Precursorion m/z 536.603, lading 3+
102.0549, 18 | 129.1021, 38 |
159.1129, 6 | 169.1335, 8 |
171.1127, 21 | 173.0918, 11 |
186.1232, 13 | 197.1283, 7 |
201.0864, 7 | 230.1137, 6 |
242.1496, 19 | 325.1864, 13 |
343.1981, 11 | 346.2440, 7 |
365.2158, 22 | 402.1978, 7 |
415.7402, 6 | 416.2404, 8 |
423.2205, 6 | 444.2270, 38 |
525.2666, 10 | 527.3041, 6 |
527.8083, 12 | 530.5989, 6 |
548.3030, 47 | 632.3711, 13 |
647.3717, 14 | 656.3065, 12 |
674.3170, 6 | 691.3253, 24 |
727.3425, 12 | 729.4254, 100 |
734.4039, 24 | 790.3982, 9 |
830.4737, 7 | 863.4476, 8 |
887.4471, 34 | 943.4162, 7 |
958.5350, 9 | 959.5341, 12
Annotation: y3 +KAK 346.2440 | y5 +SD 548.3030 | y6 +V 647.3717 | y7 +S 734.4039 | y8 +E 863.4476 | b2 +EA 201.0864 | b6 674.3170 | y1-H2O 129.1021 | y8-H2O++ 423.2205 | b5-H2O 525.2666 | b6-H2O 656.3065 | b7-H2O 727.3425 | b9-H2O 943.4162 | a1 102.0549 | a2 173.0918 | prec-H2O+++ 530.5989 | internal SDKA 402.1978
Peptide: EAVKDMAESVSDKAK, probability 99%
Chemical formula: C66H114N18O26S | Cleavages seen: 7 of 14 | Source protein: Uncharacterized protein (Amuc_0883, B2UQI1) | Protein positions: 39-53 | Protein's organism: Akkermansia muciniphila | Measured neutral mass: 1606.787 Da | Order not fixed by the main ion series: E1-A2, V3-M6, S11-D12, K13-K15
Probable co-eluting peptide: LGATPGTVTVR (2+), giving b2 171.1127 | b3 242.1496 | b4 343.1981 | y6 632.3711 | y7 729.4254 | y8 830.4737 | y10 958.5350

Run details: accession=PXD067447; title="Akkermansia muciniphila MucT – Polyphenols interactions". The sample originates from Akkermansia muciniphila ATCC BAA-835. The proteins had been digested by trypsin. Mass spectrometer Orbitrap Exploris 480, fragmentation HCD.